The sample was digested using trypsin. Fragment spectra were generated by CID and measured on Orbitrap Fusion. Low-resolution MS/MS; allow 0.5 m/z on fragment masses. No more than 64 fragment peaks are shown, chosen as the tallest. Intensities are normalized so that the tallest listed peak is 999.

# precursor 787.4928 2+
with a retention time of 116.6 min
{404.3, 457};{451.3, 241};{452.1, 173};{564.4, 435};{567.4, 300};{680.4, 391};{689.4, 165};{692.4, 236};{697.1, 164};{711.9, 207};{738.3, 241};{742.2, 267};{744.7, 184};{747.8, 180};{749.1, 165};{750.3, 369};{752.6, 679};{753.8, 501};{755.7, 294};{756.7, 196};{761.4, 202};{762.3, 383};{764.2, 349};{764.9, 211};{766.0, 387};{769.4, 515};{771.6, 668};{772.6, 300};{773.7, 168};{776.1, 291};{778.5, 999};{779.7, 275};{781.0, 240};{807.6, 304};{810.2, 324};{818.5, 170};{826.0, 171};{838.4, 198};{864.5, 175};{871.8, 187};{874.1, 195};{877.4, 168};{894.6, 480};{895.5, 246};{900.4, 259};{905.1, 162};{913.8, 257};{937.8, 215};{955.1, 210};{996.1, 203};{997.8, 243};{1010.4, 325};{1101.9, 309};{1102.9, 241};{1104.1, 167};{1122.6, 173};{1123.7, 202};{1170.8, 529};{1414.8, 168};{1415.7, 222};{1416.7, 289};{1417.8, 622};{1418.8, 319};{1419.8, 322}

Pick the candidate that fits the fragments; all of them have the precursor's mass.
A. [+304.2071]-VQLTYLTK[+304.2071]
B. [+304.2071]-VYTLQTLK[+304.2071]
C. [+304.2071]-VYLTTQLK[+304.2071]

[+304.2071]-VYLTTQLK[+304.2071], option C. b and y ions matched to peaks: 4 for A, 8 for B and 11 for C.

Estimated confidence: secure
Peaks accounted for: b1 at 404.3 | y1 at 451.3 | y2 at 564.4 | b2 at 567.4 | b3 at 680.4 | y3 at 692.4 | parent-18^2 at 778.5 | b5-18 at 864.5 | y5 at 894.6 | y5 13C at 895.5 | b7 at 1123.7 | y7 at 1170.8